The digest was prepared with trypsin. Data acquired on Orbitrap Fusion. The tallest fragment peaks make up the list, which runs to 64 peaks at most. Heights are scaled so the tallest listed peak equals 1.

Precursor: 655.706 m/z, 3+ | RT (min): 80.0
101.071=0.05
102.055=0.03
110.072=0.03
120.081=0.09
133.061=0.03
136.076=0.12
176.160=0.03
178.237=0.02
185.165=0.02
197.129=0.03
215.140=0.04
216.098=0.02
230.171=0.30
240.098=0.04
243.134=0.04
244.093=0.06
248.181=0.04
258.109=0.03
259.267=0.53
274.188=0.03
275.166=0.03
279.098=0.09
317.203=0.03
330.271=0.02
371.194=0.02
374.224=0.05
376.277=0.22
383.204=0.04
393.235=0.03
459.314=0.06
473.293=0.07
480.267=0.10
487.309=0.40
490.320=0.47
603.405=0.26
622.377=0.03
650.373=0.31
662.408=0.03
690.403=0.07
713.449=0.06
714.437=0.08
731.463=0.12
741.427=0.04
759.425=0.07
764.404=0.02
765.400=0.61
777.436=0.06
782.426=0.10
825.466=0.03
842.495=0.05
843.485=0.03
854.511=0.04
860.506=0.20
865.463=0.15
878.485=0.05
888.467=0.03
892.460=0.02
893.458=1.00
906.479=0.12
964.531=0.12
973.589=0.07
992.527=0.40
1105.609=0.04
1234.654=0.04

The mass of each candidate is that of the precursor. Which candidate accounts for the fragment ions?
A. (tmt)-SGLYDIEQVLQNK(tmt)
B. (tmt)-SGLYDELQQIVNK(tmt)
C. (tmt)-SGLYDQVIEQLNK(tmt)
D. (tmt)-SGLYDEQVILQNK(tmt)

C, namely (tmt)-SGLYDQVIEQLNK(tmt). The counts of b and y ions that match are 10 for A, 7 for B, 15 for C and 9 for D.

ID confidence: very high
Ion assignments:
imm Q	101.071
imm E	102.055
imm Y	136.076
int(IE-CO)	215.140
int(DQ-CO)	216.098
intact tag	230.171
int(EQ-H2O)	240.098
int(IE)	243.134
int(DQ)	244.093
int(EQ)	258.109
int(YD)	279.098
b1+	317.203
int(IEQ)	371.194
b2+	374.224
y1+	376.277
a3+	459.314
y2-NH3+	473.293
b3+	487.309
y2+	490.320
y3+	603.405
a4+	622.377
b4+	650.373
y4-H2O+	713.449
y4-NH3+	714.437
y4+	731.463
b5+	765.400
y5-H2O+	842.495
y5-NH3+	843.485
y5+	860.506
a6+	865.463
b6+	893.458
a7+	964.531
y6+	973.589
b7+	992.527
b8+	1105.609
b9+	1234.654